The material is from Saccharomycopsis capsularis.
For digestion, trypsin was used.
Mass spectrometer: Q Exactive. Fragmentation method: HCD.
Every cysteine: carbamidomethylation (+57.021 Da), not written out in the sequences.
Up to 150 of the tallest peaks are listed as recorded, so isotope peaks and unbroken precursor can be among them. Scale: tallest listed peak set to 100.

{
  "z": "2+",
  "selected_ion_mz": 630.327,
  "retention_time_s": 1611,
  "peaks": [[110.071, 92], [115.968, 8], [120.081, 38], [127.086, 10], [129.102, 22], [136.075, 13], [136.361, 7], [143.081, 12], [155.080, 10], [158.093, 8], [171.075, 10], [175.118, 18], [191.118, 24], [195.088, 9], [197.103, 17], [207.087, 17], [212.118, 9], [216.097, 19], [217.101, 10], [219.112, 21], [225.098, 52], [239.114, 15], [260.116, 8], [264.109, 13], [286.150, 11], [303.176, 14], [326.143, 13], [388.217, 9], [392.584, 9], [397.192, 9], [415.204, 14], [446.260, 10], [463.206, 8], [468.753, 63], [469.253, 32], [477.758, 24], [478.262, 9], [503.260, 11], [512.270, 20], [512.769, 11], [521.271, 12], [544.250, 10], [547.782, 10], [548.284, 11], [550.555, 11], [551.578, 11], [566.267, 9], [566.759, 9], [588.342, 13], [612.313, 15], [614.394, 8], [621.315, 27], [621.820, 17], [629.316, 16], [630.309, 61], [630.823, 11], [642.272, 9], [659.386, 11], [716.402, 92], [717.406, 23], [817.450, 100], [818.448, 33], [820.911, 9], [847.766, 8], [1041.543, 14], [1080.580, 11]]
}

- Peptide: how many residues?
  It contains 13 residues.

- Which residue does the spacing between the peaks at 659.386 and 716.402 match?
  Peak-to-peak difference 57.016; matches glycine (G), residue mass 57.021.

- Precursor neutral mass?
  From (m/z − 1.00728) × 2 we get 1258.639 Da.

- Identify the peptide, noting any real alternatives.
  FASHTGATAIAGR
Match probability: 0.99

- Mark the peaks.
  175.118 → y1
303.176 → y3
588.342 → y6
659.386 → y7
716.402 → y8
817.450 → y9
477.758 → y10++
1041.543 → y11
521.271 → y11++
219.112 → b2
544.250 → b5
158.093 → y1-NH3
286.150 → y3-NH3
468.753 → y10-H2O++
512.270 → y11-H2O++
547.782 → y12-H2O++
548.284 → y12-NH3++
191.118 → a2
621.315 → precursor-H2O++
197.103 → int SH-CO
207.087 → int SH-H2O
225.098 → int SH
239.114 → int HT
326.143 → int SHT
110.071 → imm H
120.081 → imm F
469.253 → y10-H2O++ M+1
478.262 → y10++ M+1
512.769 → y11-H2O++ M+1
621.820 → precursor-H2O++ M+1
717.406 → y8 M+1
818.448 → y9 M+1